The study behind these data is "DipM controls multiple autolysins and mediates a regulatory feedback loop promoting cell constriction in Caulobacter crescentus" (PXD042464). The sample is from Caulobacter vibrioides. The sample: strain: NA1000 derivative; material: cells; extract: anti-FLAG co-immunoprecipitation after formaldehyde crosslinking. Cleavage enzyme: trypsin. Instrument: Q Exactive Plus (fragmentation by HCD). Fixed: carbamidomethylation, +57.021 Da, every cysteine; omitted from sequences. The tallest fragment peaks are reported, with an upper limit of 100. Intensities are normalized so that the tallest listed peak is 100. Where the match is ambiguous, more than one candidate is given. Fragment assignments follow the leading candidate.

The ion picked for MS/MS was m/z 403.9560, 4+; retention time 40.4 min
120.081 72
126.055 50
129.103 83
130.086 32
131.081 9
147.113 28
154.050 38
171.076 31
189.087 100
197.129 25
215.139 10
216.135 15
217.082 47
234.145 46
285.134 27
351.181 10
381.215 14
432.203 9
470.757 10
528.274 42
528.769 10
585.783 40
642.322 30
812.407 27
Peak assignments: 120.08 = Imm-F | 129.10 = y1-H2O | 130.09 = y1-NH3 | 147.11 = y1 | 189.09 = int(SE-CO) | 216.14 = y2-H2O | 217.08 = int(SE) | 234.15 = y2 | 285.13 = int(FH) | 381.22 = y3 | 432.20 = int(FHF) | 470.76 = y7++ | 528.27 = y4 | 585.78 = y9++ | 642.32 = y10++ | 812.41 = y6
Proposed peptides: {"ISEIDDKFHFFSK": "confident, 99%"}
Formula: C76H109N17O22
Calculated mass: 1611.7933 Da
Error: +1.0 ppm
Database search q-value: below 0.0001
Organism: Caulobacter vibrioides
Observed mass: 1611.795 Da
Order not shown by the fragments: I1-E3, F8-H9